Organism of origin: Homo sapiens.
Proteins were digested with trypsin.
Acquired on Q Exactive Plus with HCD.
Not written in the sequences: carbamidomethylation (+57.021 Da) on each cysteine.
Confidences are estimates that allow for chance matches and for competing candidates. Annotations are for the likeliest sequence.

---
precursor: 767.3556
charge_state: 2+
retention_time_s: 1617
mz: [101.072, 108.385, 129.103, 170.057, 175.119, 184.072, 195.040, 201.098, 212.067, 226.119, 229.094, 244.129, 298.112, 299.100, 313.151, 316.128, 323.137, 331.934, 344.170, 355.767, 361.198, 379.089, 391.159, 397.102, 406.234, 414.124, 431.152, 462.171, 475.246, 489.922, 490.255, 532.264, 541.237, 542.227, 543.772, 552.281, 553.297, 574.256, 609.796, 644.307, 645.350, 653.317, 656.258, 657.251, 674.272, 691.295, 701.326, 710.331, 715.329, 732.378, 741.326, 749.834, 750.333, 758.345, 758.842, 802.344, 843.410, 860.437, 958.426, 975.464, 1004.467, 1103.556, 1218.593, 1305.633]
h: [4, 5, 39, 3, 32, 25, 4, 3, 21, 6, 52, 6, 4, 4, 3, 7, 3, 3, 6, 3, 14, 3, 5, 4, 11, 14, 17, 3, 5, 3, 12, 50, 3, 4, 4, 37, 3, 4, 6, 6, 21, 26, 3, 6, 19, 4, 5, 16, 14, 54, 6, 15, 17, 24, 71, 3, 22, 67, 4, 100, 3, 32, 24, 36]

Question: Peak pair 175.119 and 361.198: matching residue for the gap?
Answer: Gap of 186.079 observed, consistent with residue mass 186.079 for tryptophan (W).

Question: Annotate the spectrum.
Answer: 175.12 [y1+], 361.20 [y2+], 475.25 [y3+], 532.26 [y4+], 645.35 [y5+], 732.38 [y6+], 860.44 [y7+], 975.46 [y8+], 1103.56 [y9+], 552.28 [y9++], 1218.59 [y10+], 609.80 [y10++], 1305.63 [y11+], 653.32 [y11++], 710.33 [y12++], 229.09 [b2+], 316.13 [b3+], 431.15 [b4+], 674.27 [b6+], 802.34 [b7+], 344.17 [y2-NH3+], 843.41 [y7-NH3+], 958.43 [y8-NH3+], 543.77 [y9-NH3++], 644.31 [y11-H2O++], 701.33 [y12-H2O++], 212.07 [b2-NH3+], 298.11 [b3-H2O+], 299.10 [b3-NH3+], 414.12 [b4-NH3+], 541.24 [b5-H2O+], 542.23 [b5-NH3+], 656.26 [b6-H2O+], 657.25 [b6-NH3+], 201.10 [a2+], 758.35 [p-H2O++], 758.84 [p-NH3++], 244.13 [internal DK], 101.07 [Imm-Q]

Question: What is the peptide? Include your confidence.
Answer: {"NNSDKDQSLGNWR": "near certain, 99%"}

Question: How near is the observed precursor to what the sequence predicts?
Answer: m/z calculated: 767.3557. Resulting error: -0.1 ppm.